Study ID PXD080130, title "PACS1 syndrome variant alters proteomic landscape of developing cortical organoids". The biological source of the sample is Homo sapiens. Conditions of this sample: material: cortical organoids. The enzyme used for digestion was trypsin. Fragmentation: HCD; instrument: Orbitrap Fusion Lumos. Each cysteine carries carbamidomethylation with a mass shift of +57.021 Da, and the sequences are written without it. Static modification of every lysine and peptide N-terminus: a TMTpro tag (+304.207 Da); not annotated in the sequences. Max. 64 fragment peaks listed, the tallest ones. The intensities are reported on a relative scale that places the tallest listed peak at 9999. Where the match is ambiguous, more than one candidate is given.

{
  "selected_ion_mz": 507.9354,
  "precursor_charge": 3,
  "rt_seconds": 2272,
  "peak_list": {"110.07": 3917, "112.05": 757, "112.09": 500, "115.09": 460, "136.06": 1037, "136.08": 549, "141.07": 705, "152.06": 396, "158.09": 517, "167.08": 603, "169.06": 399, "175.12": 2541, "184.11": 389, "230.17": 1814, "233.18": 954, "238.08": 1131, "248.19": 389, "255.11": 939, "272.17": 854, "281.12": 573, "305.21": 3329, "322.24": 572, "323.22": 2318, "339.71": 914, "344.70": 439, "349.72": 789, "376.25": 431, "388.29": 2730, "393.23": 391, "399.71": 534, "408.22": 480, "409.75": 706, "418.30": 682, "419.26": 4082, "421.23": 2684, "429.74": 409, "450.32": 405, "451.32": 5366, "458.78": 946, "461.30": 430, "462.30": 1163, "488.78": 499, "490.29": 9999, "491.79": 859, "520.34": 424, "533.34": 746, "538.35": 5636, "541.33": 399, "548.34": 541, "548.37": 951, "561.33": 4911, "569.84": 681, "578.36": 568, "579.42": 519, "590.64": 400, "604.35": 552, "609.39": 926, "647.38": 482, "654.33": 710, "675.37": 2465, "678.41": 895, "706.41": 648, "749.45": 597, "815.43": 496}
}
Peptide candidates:
#1 NAANAS(ph)ASK	secure, 99%
Formula: C48[13C]14H107N14[15N]4O23P; Monoisotopic mass: 1520.7845 Da; Precursor error: -0.1 ppm; Bond coverage: 7 of 8; Protein's organism: Homo sapiens; Observed mass: 1520.784 Da; Order not shown by the fragments: A5-S6
Explained peaks:
tag ion: 305.21
y4-H3PO4 2+: 339.71
b1: 419.26
y1: 451.32
a2: 462.30
b2: 490.29
y2-H2O: 520.34
a3: 533.34
y2: 538.35
b3: 561.33
y3: 609.39
a4: 647.38
b4: 675.37
y4-H3PO4: 678.41
y5-H3PO4: 749.45
b6-H3PO4: 815.43